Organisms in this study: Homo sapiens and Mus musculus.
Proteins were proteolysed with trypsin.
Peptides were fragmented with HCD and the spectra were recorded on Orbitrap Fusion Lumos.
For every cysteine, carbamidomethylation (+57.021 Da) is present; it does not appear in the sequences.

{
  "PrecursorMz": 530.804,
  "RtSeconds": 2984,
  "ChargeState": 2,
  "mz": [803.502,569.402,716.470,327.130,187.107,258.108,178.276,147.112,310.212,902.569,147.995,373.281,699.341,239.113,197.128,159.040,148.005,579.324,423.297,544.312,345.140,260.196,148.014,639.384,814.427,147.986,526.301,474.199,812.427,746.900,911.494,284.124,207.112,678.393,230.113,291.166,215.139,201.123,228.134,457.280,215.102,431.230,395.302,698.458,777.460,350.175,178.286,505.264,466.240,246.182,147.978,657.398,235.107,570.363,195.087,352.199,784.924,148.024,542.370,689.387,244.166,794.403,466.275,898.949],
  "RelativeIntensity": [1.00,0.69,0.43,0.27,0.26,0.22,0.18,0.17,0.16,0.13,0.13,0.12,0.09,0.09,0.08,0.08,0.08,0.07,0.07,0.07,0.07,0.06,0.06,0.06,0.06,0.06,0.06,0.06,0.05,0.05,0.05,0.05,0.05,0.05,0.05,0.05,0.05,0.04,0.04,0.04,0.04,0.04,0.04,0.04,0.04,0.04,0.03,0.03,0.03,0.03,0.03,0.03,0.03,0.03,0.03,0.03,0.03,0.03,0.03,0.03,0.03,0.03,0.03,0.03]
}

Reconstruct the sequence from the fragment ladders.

Converting the precursor at m/z 530.804 (2+) to neutral mass gives 1059.593 Da.

y ladder, starting at 19.018 for water plus a proton, read from the C-terminus:
y1 147.112: +128.094 = K
y2 260.196: +113.084 = L/I
y3 373.281: +113.085 = L/I
y5 569.402: +196.121 = a gap that could be P + V
y6 716.470: +147.068 = F
y7 803.502: +87.032 = S
y8 902.569: +99.067 = V
Final y -> MH+: 158.03 = D with the terminal +43.01

Beginning at a proton (1.007), read the b ions from the N-terminus:
b1 159.040: +158.033 = D with the terminal +43.01
b2 258.108: +99.068 = V
b3 345.140: +87.032 = S

Partial sequence: (carb)-DVSF(196.121 Da)LLK. Each L may be isoleucine.

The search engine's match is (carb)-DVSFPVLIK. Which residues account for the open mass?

PV accounts for the 196.121 gap (calc. 196.121).
Whole peptide: calculated 1059.596 Da, measured 1059.593.

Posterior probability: 90%
Matched peaks:
- y1, 147.112
- b1, 159.040
- int(VS), 187.107
- int(PV), 197.128
- int(SF-CO), 207.112
- a2, 230.113
- int(SF), 235.107
- b2, 258.108
- y2, 260.196
- int(PVL), 310.212
- b3-H2O, 327.130
- b3, 345.140
- y3, 373.281
- int(PVLI), 423.297
- int(VSFP), 431.230
- int(FPVL), 457.280
- b4-H2O, 474.199
- y5, 569.402
- y6, 716.470
- y7, 803.502
- y8, 902.569